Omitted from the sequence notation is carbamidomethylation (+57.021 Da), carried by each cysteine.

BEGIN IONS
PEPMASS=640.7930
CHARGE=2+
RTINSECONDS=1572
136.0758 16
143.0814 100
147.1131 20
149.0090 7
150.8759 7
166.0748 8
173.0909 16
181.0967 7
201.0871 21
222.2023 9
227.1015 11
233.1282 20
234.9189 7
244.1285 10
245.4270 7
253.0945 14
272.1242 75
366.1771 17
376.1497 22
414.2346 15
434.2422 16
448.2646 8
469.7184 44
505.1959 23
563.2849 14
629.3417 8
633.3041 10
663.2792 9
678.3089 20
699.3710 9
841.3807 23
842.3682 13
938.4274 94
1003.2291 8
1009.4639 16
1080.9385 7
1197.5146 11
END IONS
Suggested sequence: AAEAPYDEWTK
Confidence: 0.99
Mods: none | Elemental formula: C58H81N13O20 | Precursor mass error: -0.5 ppm | Matched intensity: 71% | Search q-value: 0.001 | Measured neutral mass: 1279.571 Da | Cleavage: one end was not made by the enzyme | Order not shown by the fragments: W9-T10
What each peak is: 147.11 = y1+, 434.24 = y3+, 563.28 = y4+, 678.31 = y5+, 841.38 = y6+, 938.43 = y7+, 469.72 = y7++, 1009.46 = y8+, 143.08 = b2+, 272.12 = b3+, 244.13 = a3+, 173.09 = internal-AE-CO, 201.09 = internal-AE, 376.15 = internal-PYD, 505.20 = internal-PYDE, 136.08 = immonium Y

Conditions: Proteolysis: trypsin. Method used for fragmentation: HCD.